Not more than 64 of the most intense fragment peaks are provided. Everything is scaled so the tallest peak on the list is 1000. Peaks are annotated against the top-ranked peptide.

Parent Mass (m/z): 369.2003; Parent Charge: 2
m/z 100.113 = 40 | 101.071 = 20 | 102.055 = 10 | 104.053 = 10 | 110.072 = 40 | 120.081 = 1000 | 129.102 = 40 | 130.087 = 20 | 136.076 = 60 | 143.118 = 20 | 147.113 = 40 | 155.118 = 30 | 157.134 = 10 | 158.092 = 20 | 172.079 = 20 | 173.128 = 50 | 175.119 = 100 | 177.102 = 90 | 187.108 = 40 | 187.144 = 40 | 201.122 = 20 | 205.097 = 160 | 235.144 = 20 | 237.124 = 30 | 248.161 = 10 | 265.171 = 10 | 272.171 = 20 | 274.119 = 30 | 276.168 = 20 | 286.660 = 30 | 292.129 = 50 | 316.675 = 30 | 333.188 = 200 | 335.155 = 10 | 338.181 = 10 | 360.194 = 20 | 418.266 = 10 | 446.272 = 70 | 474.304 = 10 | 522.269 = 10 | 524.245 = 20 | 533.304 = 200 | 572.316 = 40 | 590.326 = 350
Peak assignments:
175.119 y1 +R
276.168 y2 +T
333.188 y3 +G
446.272 y4 +I
533.304 y5 +S
590.326 y6 +G
205.097 b2 +FG
292.129 b3 +S
158.092 y1-NH3
572.316 y6-H2O
286.660 y6-H2O 2+
274.119 b3-H2O
177.102 a2
360.194 prec-H2O 2+
173.128 int SI-CO
201.122 int SI
120.081 immonium F
Match: FGSIGTR (very high, 99%)
Monoisotopic mass: 736.3868 Da
Error: -1.0 ppm
Explained intensity: 80%
Measured neutral mass: 736.386 Da
Termini: one end was not made by the enzyme
Order taken from the database: none

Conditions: Proteolysis: trypsin. The instrument was Q Exactive.